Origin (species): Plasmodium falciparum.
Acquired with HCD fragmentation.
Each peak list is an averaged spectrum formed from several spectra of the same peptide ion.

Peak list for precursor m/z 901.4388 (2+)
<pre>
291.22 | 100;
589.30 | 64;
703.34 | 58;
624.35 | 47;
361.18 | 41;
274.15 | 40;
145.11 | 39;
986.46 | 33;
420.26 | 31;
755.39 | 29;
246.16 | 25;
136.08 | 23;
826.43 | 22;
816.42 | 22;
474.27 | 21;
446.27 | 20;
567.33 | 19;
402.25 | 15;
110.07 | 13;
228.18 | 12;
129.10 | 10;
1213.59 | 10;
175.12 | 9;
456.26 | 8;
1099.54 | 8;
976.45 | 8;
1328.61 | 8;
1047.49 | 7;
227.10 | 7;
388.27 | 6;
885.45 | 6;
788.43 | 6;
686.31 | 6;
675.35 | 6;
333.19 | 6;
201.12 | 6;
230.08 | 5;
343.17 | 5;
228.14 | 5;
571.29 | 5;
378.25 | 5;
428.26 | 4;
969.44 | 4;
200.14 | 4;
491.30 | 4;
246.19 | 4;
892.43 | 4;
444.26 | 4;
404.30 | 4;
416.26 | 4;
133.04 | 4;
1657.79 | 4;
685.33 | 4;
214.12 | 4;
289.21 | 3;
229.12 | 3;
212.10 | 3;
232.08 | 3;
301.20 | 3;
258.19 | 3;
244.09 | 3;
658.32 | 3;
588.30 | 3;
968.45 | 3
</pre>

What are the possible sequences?
(+144.10)-ESIDNIC(+57.02)AMGFEK(+144.10)
Reliability: almost certain, 99%

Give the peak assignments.
291.22 y1 | 420.26 y2 | 567.33 y3 | 624.35 y4 | 755.39 y5 | 826.43 y6 | 986.46 y7 | 1099.54 y8 | 1213.59 y9 | 1328.61 y10 | 274.15 b1 | 361.18 b2 | 474.27 b3 | 589.30 b4 | 703.34 b5 | 816.42 b6 | 976.45 b7 | 1047.49 b8 | 402.25 y2-H2O | 968.45 y7-H2O | 969.44 y7-NH3 | 343.17 b2-H2O | 456.26 b3-H2O | 571.29 b4-H2O | 685.33 b5-H2O | 686.31 b5-NH3 | 246.16 a1 | 333.19 a2 | 446.27 a3 | 675.35 a5 | 788.43 a6 | 892.43 p-H2O++ | 200.14 NI-CO internal | 201.12 SI internal | 228.14 NI internal | 229.12 ID internal | 230.08 DN internal | 232.08 C(+57.02)A internal | 133.04 immonium C(cam) | 145.11 cleaved tag